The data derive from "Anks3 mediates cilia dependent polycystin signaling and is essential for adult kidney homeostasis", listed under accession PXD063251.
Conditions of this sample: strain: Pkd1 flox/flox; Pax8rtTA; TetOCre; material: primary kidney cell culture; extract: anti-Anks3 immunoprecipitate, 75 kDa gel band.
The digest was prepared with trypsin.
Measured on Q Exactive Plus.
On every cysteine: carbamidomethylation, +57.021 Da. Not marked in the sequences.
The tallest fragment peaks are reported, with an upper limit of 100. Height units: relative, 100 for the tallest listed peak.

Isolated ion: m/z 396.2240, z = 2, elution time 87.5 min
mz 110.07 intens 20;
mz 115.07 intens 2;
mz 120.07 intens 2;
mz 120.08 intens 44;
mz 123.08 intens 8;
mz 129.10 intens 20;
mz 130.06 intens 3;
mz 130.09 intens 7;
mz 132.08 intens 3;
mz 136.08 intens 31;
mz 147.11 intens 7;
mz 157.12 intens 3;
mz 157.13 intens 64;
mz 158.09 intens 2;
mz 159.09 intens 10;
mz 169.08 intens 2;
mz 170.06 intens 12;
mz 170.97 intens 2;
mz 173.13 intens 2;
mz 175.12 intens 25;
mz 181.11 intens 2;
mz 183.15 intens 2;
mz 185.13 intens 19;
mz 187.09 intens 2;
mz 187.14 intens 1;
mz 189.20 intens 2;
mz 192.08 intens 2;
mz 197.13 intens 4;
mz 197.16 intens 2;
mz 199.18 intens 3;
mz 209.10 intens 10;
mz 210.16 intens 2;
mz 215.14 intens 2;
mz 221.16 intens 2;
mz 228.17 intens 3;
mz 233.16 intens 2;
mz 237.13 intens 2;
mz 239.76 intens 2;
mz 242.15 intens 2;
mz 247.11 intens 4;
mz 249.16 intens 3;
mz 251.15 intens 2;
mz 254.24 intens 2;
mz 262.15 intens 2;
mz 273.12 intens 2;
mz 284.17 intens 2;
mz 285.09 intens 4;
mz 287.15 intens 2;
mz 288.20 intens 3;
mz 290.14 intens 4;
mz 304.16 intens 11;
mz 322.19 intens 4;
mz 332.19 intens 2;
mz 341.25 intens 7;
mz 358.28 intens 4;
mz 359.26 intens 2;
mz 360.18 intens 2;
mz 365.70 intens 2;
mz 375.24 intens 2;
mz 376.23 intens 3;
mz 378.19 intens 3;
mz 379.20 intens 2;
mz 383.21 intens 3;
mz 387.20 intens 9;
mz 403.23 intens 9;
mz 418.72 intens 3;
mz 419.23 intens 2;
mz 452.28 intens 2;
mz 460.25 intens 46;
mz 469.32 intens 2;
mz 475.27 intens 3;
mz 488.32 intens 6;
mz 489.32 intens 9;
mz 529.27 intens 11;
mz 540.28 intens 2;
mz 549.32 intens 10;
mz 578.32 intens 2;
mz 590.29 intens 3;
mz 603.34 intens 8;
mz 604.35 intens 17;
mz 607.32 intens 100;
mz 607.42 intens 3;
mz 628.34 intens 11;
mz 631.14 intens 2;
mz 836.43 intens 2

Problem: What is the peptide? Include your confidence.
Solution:
#1 ALFGLDR, probability 95%

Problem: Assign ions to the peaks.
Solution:
- y1, 175.12
- y2, 290.14
- y3, 403.23
- y4, 460.25
- y5, 607.32
- y5++, 304.16
- b2, 185.13
- b3, 332.19
- y1-NH3, 158.09
- y2-NH3, 273.12
- y5-NH3, 590.29
- a2, 157.13
- F immonium, 120.08

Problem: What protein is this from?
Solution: Isoform 4 of Transcription factor 7-like 2 (Tcf7l2, Q924A0-4), residues 450 to 456.

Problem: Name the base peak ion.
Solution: What appears at m/z 607.32 is y5, namely the last 5 residues (FGLDR), charge 1+.

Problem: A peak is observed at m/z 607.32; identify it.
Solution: That's y5 at m/z 607.32, in other words the last 5 residues (FGLDR), charge 1+.